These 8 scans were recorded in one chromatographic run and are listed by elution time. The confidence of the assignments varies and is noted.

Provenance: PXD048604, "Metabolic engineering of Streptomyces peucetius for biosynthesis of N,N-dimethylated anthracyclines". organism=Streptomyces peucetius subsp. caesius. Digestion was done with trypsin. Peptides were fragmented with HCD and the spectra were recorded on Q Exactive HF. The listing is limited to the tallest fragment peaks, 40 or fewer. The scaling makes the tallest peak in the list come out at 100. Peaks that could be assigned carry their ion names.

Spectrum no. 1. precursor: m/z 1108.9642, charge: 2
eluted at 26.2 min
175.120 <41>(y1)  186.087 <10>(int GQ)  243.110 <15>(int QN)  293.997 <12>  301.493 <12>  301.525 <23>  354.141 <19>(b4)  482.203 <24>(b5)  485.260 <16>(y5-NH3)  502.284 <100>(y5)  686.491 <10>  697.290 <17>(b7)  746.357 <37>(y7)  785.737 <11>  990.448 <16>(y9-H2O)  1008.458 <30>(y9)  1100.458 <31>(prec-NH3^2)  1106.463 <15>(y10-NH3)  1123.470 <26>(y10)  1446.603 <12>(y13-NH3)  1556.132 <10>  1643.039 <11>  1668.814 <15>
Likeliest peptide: (pyro)-QGGQQNTGPQDDFDEDGGGRR 0.90
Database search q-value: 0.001
Protein match: Transcription termination factor Rho (rho, A0ABY6IBZ3)
Residues: 258-278

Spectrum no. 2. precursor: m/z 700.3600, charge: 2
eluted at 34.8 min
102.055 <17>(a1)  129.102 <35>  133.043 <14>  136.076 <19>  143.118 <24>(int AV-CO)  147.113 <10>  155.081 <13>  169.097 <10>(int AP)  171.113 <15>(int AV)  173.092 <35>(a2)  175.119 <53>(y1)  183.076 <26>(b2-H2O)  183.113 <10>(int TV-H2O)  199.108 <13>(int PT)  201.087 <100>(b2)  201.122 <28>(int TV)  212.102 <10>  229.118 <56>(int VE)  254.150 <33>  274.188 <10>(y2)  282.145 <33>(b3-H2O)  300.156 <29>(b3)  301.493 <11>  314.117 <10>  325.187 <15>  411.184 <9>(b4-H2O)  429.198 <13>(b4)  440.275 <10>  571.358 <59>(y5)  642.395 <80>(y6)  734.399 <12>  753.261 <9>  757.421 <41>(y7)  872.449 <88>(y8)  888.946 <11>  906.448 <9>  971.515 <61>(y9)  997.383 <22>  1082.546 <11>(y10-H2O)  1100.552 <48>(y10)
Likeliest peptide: EAVEVDDAPTVVR 0.99
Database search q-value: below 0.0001

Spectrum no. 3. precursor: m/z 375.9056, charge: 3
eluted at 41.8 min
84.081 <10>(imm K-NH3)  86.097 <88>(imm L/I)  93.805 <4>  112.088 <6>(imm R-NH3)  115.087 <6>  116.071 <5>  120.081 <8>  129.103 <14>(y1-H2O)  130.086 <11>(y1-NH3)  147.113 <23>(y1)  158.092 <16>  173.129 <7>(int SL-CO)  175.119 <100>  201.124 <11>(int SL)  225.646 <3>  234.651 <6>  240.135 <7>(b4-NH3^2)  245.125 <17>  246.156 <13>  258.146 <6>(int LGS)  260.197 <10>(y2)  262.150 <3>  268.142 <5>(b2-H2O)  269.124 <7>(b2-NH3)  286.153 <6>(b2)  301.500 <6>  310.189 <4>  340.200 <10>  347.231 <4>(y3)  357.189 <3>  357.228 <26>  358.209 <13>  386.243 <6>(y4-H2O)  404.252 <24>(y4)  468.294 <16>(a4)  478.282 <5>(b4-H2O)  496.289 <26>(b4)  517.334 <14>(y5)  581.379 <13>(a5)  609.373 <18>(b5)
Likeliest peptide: ERPLLLGSLK 0.99
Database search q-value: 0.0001

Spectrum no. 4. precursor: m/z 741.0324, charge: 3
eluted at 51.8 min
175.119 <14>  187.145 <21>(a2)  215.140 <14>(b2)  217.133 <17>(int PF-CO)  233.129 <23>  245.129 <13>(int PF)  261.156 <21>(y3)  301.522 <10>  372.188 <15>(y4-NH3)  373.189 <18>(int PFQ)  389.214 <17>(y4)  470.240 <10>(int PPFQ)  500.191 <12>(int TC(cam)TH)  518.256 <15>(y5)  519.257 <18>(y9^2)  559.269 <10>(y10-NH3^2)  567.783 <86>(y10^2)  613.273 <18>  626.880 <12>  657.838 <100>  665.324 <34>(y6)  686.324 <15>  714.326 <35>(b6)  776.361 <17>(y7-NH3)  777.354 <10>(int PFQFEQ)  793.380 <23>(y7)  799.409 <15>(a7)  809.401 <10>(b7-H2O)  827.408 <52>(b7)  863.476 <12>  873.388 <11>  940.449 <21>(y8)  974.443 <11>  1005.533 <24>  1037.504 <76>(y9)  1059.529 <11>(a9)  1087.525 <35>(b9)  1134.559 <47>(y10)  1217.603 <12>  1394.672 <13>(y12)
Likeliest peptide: LTTC(cam)THLPYPPFQFEQGGK 0.99
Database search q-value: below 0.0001

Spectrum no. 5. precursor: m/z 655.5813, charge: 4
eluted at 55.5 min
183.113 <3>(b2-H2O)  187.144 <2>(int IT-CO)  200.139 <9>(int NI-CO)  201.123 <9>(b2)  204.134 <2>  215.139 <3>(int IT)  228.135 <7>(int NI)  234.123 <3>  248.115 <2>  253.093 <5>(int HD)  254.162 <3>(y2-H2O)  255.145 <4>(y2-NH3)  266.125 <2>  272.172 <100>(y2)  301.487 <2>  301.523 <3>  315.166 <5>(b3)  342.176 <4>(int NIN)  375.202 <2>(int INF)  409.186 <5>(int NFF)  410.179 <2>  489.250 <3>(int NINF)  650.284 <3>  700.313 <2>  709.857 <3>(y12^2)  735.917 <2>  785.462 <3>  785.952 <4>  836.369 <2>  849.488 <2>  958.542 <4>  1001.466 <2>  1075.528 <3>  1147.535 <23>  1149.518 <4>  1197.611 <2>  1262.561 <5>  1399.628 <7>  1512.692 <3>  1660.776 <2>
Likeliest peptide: TVNINFFIHDPITGEQYSRDPR 0.60; else another sequence or form 0.40

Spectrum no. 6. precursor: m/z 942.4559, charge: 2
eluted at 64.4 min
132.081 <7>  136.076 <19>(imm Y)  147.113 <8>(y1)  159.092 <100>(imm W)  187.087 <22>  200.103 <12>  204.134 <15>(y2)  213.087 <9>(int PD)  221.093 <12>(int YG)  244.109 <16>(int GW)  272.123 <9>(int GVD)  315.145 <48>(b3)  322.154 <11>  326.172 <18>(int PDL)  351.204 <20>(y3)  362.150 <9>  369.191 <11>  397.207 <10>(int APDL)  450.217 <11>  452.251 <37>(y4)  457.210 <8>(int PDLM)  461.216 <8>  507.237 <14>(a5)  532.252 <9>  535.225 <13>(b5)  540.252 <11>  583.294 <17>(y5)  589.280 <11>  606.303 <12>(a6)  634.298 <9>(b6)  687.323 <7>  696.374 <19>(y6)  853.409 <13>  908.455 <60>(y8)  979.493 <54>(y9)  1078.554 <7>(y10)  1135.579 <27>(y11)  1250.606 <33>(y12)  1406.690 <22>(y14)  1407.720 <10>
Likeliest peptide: AGWYGVDGVAPDLMTFGK 0.99
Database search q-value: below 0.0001
Protein match: Glutamate-1-semialdehyde 2,1-aminomutase (hemL, A0ABY6IBV6)
Residues: 257-274

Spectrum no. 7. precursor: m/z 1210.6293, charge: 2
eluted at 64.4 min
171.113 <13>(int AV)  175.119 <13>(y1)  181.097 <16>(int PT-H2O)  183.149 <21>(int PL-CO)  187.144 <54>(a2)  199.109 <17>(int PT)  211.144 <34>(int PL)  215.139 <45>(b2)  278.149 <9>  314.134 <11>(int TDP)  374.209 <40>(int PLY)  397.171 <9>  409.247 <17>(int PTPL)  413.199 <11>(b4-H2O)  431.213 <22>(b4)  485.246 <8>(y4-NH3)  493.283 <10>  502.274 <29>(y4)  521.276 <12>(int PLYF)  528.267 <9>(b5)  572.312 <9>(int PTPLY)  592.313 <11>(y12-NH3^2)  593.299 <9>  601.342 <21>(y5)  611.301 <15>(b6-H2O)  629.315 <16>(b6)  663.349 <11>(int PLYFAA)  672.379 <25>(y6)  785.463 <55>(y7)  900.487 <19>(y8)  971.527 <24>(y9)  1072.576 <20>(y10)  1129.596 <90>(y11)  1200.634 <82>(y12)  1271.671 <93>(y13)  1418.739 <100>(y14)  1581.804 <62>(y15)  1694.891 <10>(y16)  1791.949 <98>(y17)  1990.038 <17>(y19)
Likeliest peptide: TLTDPTPLYFAAGTADLAVQQAR 0.99
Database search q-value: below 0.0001
Protein match: Heparin-binding hemagglutinin (OGH68_16720, A0ABY6I8D3)
Residues: 10-32

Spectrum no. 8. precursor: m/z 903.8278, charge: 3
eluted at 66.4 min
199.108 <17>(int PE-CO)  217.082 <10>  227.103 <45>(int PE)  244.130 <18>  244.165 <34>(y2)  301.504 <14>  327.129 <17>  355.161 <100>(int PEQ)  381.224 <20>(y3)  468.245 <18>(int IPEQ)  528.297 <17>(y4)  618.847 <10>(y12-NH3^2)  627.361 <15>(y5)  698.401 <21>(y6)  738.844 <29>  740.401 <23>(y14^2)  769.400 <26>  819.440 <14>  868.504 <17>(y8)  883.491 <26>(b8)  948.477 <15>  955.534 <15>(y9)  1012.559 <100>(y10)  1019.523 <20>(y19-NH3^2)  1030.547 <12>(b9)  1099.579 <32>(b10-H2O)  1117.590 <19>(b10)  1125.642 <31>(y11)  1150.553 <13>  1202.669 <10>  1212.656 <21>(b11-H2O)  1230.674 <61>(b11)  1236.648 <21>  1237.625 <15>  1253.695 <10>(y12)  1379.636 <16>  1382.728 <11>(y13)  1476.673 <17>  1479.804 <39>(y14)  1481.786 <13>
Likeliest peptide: KLGNELDLFSIPEQIGSGLAVFHPK 0.99
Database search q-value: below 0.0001